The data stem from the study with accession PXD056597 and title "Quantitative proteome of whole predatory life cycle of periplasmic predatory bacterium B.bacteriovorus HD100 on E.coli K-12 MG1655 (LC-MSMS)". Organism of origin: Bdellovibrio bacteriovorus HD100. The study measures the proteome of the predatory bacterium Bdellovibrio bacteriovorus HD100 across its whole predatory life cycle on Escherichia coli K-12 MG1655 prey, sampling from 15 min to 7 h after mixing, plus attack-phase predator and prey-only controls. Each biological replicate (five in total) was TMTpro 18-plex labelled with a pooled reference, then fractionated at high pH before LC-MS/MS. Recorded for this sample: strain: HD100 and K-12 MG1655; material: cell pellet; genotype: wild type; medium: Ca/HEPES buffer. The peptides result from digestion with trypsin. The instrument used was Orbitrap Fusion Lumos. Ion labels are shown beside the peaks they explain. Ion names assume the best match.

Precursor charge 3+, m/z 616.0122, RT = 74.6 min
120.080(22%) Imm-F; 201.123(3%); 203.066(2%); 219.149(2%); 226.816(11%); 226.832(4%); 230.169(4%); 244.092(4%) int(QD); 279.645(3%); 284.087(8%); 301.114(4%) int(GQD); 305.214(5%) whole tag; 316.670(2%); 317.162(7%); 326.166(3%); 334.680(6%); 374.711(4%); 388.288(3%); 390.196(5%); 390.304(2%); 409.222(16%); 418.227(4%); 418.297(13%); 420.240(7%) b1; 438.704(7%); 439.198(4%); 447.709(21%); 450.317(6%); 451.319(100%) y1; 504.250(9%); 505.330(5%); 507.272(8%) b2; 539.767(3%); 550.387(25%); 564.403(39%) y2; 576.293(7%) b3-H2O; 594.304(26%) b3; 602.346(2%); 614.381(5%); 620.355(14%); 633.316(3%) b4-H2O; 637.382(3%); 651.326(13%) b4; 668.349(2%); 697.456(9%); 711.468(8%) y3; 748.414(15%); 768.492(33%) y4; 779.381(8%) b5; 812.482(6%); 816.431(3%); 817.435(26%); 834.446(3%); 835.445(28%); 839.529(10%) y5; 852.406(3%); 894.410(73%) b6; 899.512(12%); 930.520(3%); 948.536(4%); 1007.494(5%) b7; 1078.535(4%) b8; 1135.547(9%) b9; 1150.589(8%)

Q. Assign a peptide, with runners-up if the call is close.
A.
* (tmtpro)-DSSGQDLAGFLK(tmtpro) (prob. 0.99)

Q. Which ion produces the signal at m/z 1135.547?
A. Identity of m/z 1135.547: b9 - the first 9 residues (DSSGQDLAG), charge 1+.

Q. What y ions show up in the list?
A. y1, y2, y3, y4 and y5.